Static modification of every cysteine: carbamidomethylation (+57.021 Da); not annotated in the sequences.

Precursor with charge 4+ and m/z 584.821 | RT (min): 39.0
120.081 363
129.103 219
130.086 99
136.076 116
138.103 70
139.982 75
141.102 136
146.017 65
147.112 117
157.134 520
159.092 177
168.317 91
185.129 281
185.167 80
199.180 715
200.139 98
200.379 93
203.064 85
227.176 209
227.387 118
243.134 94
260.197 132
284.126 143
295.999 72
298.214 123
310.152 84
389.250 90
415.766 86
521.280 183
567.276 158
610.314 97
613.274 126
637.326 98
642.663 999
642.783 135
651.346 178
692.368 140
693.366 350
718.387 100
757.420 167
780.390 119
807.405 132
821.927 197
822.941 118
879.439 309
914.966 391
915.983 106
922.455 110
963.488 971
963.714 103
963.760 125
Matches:
* ILALPADEKPRPIDDEFQLR | almost certain
Modified residues: none
Monoisotopic mass: 2335.2536 Da
Intensity explained: 62%
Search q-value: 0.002
Source protein: Bifunctional uridylyltransferase/uridylyl-removing enzyme (glnD, Q8X8Y6)
Location: 338-357
Taxon: Escherichia coli
Measured neutral mass: 2335.255 Da
Peptide ends: one end was not made by the enzyme
Residues whose order the peaks leave open: P10-D14, E16-R20
Peak assignments:
F immonium 120.08
int(LA-CO) 157.13
int(LA) 185.13
a2 199.18
b2 227.18
int(PAD) 284.13
b3 298.21
y15 3+ 610.31
y16 3+ 642.66
y5 692.37
y11 2+ 693.37
y12 2+ 757.42
y6 807.41
y13 2+ 821.93
b15 2+ 822.94
y14 2+ 879.44
y15 2+ 914.97
y16 2+ 963.49

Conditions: The study covers Escherichia coli and Saccharomyces cerevisiae. Sample details: material: recombinant Trx-Pol32 RBM (aa 248-264) fusion protein expressed in E. coli; treatment: in vitro kinase reaction with TAP-tagged Cka2. The protease used was trypsin. Acquisition: HCD on Orbitrap Exploris 480.